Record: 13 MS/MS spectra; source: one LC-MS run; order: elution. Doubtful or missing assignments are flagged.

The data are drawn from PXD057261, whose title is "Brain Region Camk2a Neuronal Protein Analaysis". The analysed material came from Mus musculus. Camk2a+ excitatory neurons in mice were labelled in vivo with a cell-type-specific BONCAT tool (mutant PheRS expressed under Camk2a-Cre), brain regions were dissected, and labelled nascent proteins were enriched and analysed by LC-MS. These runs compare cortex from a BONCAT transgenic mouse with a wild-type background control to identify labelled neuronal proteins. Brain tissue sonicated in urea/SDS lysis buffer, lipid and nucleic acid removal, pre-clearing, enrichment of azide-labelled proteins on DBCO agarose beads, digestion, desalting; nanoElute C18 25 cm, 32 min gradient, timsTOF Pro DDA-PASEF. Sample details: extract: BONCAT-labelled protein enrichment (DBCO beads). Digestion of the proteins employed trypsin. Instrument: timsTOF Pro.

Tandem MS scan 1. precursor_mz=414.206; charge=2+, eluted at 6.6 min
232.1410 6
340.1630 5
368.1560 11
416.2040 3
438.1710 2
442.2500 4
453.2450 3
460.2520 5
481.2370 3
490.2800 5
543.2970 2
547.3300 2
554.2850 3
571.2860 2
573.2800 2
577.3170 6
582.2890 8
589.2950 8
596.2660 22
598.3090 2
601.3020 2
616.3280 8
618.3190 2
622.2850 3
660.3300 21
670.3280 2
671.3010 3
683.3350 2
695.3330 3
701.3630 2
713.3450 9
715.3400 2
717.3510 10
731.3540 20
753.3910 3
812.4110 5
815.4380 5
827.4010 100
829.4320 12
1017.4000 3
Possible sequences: unknown

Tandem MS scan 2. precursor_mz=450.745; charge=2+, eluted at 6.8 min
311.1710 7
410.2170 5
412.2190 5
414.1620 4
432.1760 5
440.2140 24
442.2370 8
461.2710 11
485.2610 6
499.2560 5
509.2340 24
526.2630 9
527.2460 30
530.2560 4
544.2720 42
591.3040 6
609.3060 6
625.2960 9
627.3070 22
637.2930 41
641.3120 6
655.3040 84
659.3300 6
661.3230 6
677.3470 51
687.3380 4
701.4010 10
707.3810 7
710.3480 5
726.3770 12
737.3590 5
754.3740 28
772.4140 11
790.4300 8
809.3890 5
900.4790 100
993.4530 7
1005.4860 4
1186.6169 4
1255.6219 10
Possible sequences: no confident match

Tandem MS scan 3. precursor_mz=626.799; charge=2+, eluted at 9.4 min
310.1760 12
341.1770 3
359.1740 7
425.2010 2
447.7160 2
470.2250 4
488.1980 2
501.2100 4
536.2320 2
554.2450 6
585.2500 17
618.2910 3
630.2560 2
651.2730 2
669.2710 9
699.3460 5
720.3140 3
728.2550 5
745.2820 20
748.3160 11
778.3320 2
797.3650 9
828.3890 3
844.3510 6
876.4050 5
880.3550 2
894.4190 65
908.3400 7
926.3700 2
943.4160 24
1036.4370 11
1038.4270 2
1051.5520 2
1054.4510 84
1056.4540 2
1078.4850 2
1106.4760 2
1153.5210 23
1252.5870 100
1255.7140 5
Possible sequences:
  VVC(cam)PKDEDYK (secure, 99%)
Mods: carbamidomethylation on C3
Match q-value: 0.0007
Protein match: Heterogeneous nuclear ribonucleoprotein U (Hnrnpu, Q8VEK3)
Location: 581-590
Peptide ends: one end was not made by the enzyme
Annotated peaks:
310.1760: y2
425.2010: y3
554.2450: y4
669.2710: y5
797.3650: y6
894.4190: y7
447.7160: y7++
1054.4510: y8
1153.5210: y9
359.1740: b3
699.3460: b6
828.3890: b7
943.4160: b8
1106.4760: b9
536.2320: y4-H2O
876.4050: y7-H2O
1036.4370: y8-H2O
341.1770: b6-H2O++
1078.4850: a9
1252.5870: prec
470.2250: internal PKDE
488.1980: internal KDED
501.2100: internal C(cam)PKD
585.2500: internal PKDED
748.3160: internal PKDEDY

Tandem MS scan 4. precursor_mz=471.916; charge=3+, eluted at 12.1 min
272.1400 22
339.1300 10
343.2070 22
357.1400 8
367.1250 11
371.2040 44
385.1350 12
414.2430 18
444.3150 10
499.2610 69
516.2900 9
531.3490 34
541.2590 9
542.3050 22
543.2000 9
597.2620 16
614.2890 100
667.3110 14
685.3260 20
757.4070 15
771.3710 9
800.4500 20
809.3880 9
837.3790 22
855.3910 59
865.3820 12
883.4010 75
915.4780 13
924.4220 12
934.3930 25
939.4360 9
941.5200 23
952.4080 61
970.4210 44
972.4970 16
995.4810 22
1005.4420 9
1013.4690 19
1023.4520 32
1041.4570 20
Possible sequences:
  RDVAGDAS(-h2o)ESALLK (uncertain, 55%)
  RDVAGDASE(-h2o)SALLK (outside chance, 30%)
Protein match: Sodium/potassium-transporting ATPase subunit alpha-3 (Atp1a3, Q6PIC6)
Location: 435-448
Annotated peaks, taking the likeliest candidate:
444.3150: y4
531.3490: y5
800.4500: y8
915.4780: y9
972.4970: y10
371.2040: b3
499.2610: b5
614.2890: b6
685.3260: b7
970.4210: b10
1041.4570: b11
597.2620: b6-NH3
667.3110: b7-H2O
865.3820: b9-H2O
952.4080: b10-H2O
1023.4520: b11-H2O
343.2070: a3
1013.4690: a11
357.1400: internal AS(-h2o)ES
385.1350: internal DAS(-h2o)E

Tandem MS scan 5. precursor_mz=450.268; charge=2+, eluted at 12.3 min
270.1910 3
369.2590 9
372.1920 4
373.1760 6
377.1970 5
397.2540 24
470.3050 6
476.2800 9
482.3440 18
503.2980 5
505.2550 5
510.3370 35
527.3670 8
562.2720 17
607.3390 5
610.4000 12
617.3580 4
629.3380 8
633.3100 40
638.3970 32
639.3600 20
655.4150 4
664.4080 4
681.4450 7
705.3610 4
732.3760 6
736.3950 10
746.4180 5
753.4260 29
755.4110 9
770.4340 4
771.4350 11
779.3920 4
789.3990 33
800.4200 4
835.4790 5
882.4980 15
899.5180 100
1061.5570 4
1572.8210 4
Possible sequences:
  (fo)-RLVIQDK (uncertain, 55%)
Annotated peaks:
397.2540: b3
510.3370: b4
638.3970: b5
753.4260: b6
372.1920: y3-H2O
373.1760: y3-NH3
736.3950: b6-NH3
270.1910: a2
369.2590: a3
482.3440: a4
610.4000: a5

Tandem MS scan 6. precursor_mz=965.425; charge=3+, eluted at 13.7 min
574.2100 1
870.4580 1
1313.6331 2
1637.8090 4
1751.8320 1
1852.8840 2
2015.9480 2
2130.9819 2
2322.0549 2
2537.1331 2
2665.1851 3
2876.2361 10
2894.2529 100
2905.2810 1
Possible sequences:
  NDQDTW(kyn)DYTNPNLSGQGDPGSNPNKR (uncertain, 40%)
Annotated peaks:
1313.6331: y13
1637.8090: y16
1751.8320: y17
1852.8840: y18
2015.9480: y19
2130.9819: y20
2537.1331: y23
2665.1851: y24
574.2100: b5
2894.2529: prec

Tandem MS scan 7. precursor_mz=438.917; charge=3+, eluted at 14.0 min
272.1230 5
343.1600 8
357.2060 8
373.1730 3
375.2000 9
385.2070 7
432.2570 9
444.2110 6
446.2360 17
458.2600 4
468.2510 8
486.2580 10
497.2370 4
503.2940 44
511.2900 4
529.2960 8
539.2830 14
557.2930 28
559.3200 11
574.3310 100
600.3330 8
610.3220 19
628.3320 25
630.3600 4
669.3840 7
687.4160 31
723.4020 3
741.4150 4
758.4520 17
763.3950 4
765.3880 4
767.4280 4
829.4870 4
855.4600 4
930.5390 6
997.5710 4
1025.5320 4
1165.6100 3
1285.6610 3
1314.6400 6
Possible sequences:
  (fo)-KDITAALAAERK (probable, 90%)
Mods: formylation on the N-terminus
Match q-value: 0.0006
Protein match: Dynamin-1 (Dnm1, P39053)
Location: 246-257
Annotated peaks:
432.2570: y3
503.2940: y4
574.3310: y5
687.4160: y6
758.4520: y7
829.4870: y8
930.5390: y9
272.1230: b2
385.2070: b3
486.2580: b4
557.2930: b5
628.3320: b6
741.4150: b7
539.2830: b5-H2O
610.3220: b6-H2O
723.4020: b7-H2O
458.2600: a4
529.2960: a5
600.3330: a6

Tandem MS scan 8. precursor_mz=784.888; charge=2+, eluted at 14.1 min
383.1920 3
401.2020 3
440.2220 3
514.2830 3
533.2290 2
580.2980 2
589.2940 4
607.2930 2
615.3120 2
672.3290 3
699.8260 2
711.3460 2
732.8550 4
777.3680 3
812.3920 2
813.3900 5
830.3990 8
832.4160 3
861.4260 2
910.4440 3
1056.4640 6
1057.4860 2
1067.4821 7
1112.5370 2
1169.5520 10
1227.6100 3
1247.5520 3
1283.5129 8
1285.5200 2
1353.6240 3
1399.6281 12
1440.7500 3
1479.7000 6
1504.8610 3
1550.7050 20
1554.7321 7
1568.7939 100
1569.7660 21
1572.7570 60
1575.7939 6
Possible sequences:
  AVTELNE(-h2o)PLSNEDR (outside chance, 25%)
  AVT(-h2o)ELNEPLSNEDR (outside chance, 5%)
Annotated peaks, taking the likeliest candidate:
533.2290: y4
830.3990: y7
699.8260: y12++
401.2020: b4
514.2830: b5
812.3920: y7-H2O
1479.7000: y13-H2O
383.1920: b4-H2O

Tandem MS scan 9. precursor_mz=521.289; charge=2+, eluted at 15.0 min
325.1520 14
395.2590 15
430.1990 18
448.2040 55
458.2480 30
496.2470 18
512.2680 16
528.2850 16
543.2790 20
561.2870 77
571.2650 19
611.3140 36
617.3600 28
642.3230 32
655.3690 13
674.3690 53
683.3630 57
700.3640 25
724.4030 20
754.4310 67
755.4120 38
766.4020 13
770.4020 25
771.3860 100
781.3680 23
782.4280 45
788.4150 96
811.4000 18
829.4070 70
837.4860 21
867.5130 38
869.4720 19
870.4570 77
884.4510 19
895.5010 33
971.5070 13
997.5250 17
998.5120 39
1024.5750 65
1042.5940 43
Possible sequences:
  AT(-h2o)VNLLGDEK (favoured, 80%)
Annotated peaks:
448.2040: y4
561.2870: y5
674.3690: y6
788.4150: y7
766.4020: b8
430.1990: y4-H2O
543.2790: y5-H2O
770.4020: y7-H2O
771.3860: y7-NH3
869.4720: y8-H2O
870.4570: y8-NH3

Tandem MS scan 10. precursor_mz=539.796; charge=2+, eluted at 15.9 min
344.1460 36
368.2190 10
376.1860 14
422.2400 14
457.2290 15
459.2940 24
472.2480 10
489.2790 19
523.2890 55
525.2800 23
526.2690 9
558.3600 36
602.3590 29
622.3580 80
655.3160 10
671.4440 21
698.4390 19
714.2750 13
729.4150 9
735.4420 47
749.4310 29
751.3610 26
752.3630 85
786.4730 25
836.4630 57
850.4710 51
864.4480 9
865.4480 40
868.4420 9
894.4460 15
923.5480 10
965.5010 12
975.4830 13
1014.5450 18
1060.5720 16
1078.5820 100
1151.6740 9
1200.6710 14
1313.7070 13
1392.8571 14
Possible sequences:
  (fo)-SLDLVTM(ox)KK (probable, 85%)
Mods: formylation on the N-terminus and oxidation on M7
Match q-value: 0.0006
Annotated peaks:
422.2400: y3
523.2890: y4
622.3580: y5
735.4420: y6
368.2190: y6++
850.4710: y7
344.1460: b3
457.2290: b4
459.2940: y4-CH4SO
558.3600: y5-CH4SO
671.4440: y6-CH4SO
786.4730: y7-CH4SO
1078.5820: prec

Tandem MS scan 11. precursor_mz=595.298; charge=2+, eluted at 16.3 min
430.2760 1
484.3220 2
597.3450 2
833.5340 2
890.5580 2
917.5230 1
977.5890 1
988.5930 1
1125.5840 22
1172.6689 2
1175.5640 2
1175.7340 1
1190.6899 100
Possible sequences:
  C(pyrocam)REM(ox)LAAALR (outside chance, 35%)
Annotated peaks:
430.2760: y4

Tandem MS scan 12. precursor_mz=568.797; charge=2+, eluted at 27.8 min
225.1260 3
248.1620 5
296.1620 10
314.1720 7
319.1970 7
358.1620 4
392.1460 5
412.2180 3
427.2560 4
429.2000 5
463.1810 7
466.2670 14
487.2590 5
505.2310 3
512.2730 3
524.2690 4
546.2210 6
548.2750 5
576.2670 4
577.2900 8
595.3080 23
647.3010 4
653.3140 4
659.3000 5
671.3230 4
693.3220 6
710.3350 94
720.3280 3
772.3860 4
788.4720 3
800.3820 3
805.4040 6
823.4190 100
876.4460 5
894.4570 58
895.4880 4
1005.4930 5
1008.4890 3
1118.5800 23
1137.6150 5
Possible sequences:
  (fo)-ITALDEFATK (favoured, 70%)
  IT(fo)ALDEFATK (outside chance, 20%)
Protein match: Spectrin alpha chain, non-erythrocytic 1 (Sptan1, P16546)
Location: 523-532
Annotated peaks, taking the likeliest candidate:
248.1620: y2
319.1970: y3
466.2670: y4
595.3080: y5
710.3350: y6
823.4190: y7
412.2180: y7++
894.4570: y8
314.1720: b3
427.2560: b4
671.3230: b6
805.4040: y7-H2O
876.4460: y8-H2O
225.1260: b2-H2O
296.1620: b3-H2O
524.2690: b5-H2O
653.3140: b6-H2O
800.3820: b7-H2O
358.1620: internal LDE
392.1460: internal DEF
429.2000: internal ALDE
463.1810: internal DEFA
505.2310: internal LDEF

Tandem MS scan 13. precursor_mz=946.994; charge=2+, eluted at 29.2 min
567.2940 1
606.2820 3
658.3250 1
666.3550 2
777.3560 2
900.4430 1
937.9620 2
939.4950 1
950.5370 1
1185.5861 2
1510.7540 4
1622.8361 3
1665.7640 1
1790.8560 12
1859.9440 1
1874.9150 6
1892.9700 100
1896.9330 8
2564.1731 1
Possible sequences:
  (fo)-KNPQAVLDVLEFYNSK (outside chance, 35%)
  K(fo)NPQAVLDVLEFYNSK (outside chance, 5%)
Annotated peaks, taking the likeliest candidate:
900.4430: y7
1622.8361: y14
666.3550: b6
1892.9700: prec